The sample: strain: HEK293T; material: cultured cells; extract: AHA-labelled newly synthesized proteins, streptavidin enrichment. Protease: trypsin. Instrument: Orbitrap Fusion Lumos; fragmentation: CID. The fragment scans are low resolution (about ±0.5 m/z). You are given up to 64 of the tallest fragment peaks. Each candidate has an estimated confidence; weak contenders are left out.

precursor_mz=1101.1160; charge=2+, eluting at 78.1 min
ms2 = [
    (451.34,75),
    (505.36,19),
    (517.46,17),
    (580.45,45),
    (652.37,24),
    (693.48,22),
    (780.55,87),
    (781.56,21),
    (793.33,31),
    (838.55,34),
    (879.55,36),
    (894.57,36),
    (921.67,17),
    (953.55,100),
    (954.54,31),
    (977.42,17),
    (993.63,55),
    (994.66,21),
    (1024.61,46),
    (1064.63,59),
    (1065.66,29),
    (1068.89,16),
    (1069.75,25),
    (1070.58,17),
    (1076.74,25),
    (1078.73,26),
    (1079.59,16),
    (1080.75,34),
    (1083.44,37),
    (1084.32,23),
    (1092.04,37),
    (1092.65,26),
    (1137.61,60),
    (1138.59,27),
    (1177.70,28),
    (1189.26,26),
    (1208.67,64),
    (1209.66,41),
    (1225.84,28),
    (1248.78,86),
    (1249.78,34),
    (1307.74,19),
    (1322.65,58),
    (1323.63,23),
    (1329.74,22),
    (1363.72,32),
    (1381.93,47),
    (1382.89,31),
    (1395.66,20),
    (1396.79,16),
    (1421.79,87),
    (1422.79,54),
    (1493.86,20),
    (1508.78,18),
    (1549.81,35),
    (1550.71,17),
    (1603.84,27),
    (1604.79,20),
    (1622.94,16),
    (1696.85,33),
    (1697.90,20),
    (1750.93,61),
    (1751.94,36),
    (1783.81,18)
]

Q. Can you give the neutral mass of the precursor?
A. Neutral mass: 2200.217 Da; formula: (m/z − 1.00728) × 2.

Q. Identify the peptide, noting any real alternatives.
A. (tmtpro)-SIFGEDALANVSIEK(tmtpro) 99%

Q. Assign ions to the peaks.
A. 451.34 -> y1+, 505.36 -> b2+, 580.45 -> y2+, 652.37 -> b3+, 693.48 -> y3+, 780.55 -> y4+, 781.56 -> y4+ isotope, 838.55 -> b5+, 879.55 -> y5+, 953.55 -> b6+, 954.54 -> b6+ isotope, 993.63 -> y6+, 994.66 -> y6+ isotope, 1024.61 -> b7+, 1064.63 -> y7+, 1065.66 -> y7+ isotope, 1092.04 -> precursor-H2O++, 1137.61 -> b8+, 1138.59 -> b8+ isotope, 1177.70 -> y8+, 1208.67 -> b9+, 1209.66 -> b9+ isotope, 1248.78 -> y9+, 1249.78 -> y9+ isotope, 1322.65 -> b10+, 1323.63 -> b10+ isotope, 1363.72 -> y10+, 1421.79 -> b11+, 1422.79 -> b11+ isotope, 1508.78 -> b12+, 1549.81 -> y12+, 1550.71 -> y12+ isotope, 1603.84 -> b13-H2O+, 1604.79 -> b13-H2O+ isotope, 1696.85 -> y13+, 1697.90 -> y13+ isotope, 1750.93 -> b14+, 1751.94 -> b14+ isotope

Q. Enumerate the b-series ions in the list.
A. b2, b3, b5, b6, b7, b8, b9, b10, b11, b12 and b14.

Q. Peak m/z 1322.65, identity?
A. m/z 1322.65 represents b10+, namely the first 10 residues (SIFGEDALAN), charge 1+.

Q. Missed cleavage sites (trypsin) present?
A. No.